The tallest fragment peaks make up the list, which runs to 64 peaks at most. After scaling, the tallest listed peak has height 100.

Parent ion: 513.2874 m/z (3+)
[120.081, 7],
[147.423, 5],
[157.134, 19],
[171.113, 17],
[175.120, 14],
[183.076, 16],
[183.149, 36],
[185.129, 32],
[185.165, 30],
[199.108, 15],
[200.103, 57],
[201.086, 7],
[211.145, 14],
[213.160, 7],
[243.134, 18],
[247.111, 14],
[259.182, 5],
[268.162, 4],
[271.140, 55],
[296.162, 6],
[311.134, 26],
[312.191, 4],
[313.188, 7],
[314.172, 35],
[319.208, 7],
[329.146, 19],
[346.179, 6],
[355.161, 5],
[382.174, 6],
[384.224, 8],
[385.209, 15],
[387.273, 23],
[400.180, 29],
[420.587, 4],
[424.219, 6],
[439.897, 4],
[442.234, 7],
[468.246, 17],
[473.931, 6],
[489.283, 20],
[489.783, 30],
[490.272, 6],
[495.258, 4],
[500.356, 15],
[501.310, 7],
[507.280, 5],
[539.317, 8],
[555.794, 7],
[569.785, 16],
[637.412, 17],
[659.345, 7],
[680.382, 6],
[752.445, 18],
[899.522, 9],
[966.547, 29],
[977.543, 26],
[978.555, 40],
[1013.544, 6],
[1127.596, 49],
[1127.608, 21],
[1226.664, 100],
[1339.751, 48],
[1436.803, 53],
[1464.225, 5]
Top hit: TPIVNNFDHIVIR - 99%
Modified residues: none | Precursor mass error: -0.6 ppm | Share of listed intensity explained: 36% | Backbone bonds with an ion: 11 of 12 | From protein: Uncharacterized protein LOC113507609 isoform X1 (LOC113507609, A0A7E5X1H3) | Residues: 112-124 | Observed mass: 1536.840 Da
What each peak is:
[120.081, 7] (immonium F),
[147.423, 5] (unknown),
[157.134, 19] (unknown),
[171.113, 17] (a2+),
[175.120, 14] (y1+),
[183.076, 16] (unknown),
[183.149, 36] (unknown),
[185.129, 32] (unknown),
[185.165, 30] (unknown),
[199.108, 15] (b2+),
[200.103, 57] (unknown),
[201.086, 7] (unknown),
[211.145, 14] (unknown),
[213.160, 7] (unknown),
[243.134, 18] (unknown),
[247.111, 14] (unknown),
[259.182, 5] (unknown),
[268.162, 4] (unknown),
[271.140, 55] (unknown),
[296.162, 6] (unknown),
[311.134, 26] (unknown),
[312.191, 4] (b3+),
[313.188, 7] (unknown),
[314.172, 35] (unknown),
[319.208, 7] (y5++),
[329.146, 19] (unknown),
[346.179, 6] (unknown),
[355.161, 5] (unknown),
[382.174, 6] (unknown),
[384.224, 8] (unknown),
[385.209, 15] (unknown),
[387.273, 23] (y3+),
[400.180, 29] (unknown),
[420.587, 4] (unknown),
[424.219, 6] (unknown),
[439.897, 4] (unknown),
[442.234, 7] (unknown),
[468.246, 17] (unknown),
[473.931, 6] (unknown),
[489.283, 20] (unknown),
[489.783, 30] (unknown),
[490.272, 6] (unknown),
[495.258, 4] (unknown),
[500.356, 15] (y4+),
[501.310, 7] (unknown),
[507.280, 5] (y8++),
[539.317, 8] (unknown),
[555.794, 7] (y9-NH3++),
[569.785, 16] (unknown),
[637.412, 17] (y5+),
[659.345, 7] (unknown),
[680.382, 6] (unknown),
[752.445, 18] (y6+),
[899.522, 9] (y7+),
[966.547, 29] (unknown),
[977.543, 26] (unknown),
[978.555, 40] (unknown),
[1013.544, 6] (y8+),
[1127.596, 49] (y9+),
[1127.608, 21] (unknown),
[1226.664, 100] (y10+),
[1339.751, 48] (y11+),
[1436.803, 53] (y12+),
[1464.225, 5] (unknown)

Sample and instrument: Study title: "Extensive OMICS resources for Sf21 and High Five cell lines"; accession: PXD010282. The study covers Spodoptera frugiperda and Trichoplusia ni. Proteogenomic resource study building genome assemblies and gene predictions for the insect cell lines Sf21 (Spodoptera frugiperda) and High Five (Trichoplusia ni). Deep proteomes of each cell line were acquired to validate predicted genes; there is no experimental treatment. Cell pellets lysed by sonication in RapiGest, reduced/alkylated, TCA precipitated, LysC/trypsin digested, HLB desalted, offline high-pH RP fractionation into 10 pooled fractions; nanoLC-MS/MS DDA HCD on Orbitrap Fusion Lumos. Sample details: strain: High Five; material: cells; extract: tryptic peptides, high pH reversed-phase prefractionated; method: MaxQuant Andromeda peak list, HCD FTMS. Enzyme used for proteolysis: trypsin. Note that fragments of known charge are reported as if singly charged.